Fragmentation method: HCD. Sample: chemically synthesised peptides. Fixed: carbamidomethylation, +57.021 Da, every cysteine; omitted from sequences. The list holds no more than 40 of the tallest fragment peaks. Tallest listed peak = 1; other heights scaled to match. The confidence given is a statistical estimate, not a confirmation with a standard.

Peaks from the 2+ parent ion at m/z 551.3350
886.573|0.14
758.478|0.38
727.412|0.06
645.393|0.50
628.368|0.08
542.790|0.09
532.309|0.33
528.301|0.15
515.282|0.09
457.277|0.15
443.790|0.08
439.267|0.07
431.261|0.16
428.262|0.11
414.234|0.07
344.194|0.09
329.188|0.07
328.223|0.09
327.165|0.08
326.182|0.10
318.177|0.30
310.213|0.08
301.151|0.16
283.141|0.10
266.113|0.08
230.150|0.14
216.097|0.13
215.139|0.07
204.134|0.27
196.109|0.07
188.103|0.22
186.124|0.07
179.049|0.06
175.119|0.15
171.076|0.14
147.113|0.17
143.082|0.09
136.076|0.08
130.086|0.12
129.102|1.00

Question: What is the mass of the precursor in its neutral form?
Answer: Mass (neutral) 1100.655 Da, computed as (m/z − 1.00728) × 2.

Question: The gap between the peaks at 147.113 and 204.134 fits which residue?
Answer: The residue mass of glycine (G) is 57.021, which matches the gap of 57.021.

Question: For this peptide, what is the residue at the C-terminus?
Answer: Lysine (K)

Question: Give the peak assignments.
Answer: 147.113 y(1); 204.134 y(2); 318.177 y(3); 431.261 y(4); 532.309 y(5); 645.393 y(6); 758.478 y(7); 886.573 y(8); 443.790 y(8) 2+; 216.097 b(2); 344.194 b(3); 457.277 b(4); 129.102 y(1)-H2O; 130.086 y(1)-NH3; 186.124 y(2)-H2O; 301.151 y(3)-NH3; 414.234 y(4)-NH3; 515.282 y(5)-NH3; 628.368 y(6)-NH3; 326.182 b(3)-H2O; 327.165 b(3)-NH3; 439.267 b(4)-H2O; 188.103 a(2); 215.139 internal IT; 230.150 internal TK; 310.213 internal IIT-H2O; 328.223 internal IIT

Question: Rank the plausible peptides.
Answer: NTKIITLNGK [0.99]